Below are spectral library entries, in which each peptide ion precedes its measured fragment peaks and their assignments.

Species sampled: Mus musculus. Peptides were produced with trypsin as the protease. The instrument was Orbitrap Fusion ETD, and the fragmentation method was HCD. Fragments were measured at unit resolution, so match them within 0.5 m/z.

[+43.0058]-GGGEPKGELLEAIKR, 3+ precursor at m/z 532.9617
(129.06, 21) / (175.05, 18) = y1 /
(187.14, 12) = a3 / (215.07, 15) = b3 /
(226.19, 12) / (244.17, 24) = y4++ /
(299.80, 21) / (303.25, 15) = y2 /
(308.82, 15) = y5++ / (365.29, 19) = y6++ /
(412.41, 10) / (416.33, 22) = y3 /
(418.71, 20) = y11+++ / (421.96, 12) = y7++ /
(487.34, 53) = y4 / (488.38, 11) = y4 M+1 /
(499.72, 26) = y14+++ / (512.68, 12) /
(518.68, 100) / (519.34, 14) /
(525.37, 24) / (527.35, 52) = prec-H2O+++ /
(616.44, 77) = y5 / (617.38, 25) = y5 M+1 /
(627.54, 79) = y11++ / (633.48, 17) /
(638.42, 15) / (683.03, 12) = y12-H2O++ /
(690.96, 24) / (691.96, 11) /
(720.58, 16) = y13++ / (729.50, 23) = y6 /
(749.06, 29) = y14++ / (755.34, 41) = b8 /
(756.28, 15) = b8 M+1 / (768.43, 10) /
(825.40, 17) / (868.40, 36) = b9 /
(869.36, 14) = b9 M+1 / (1028.60, 12) = y9
Confidence: probable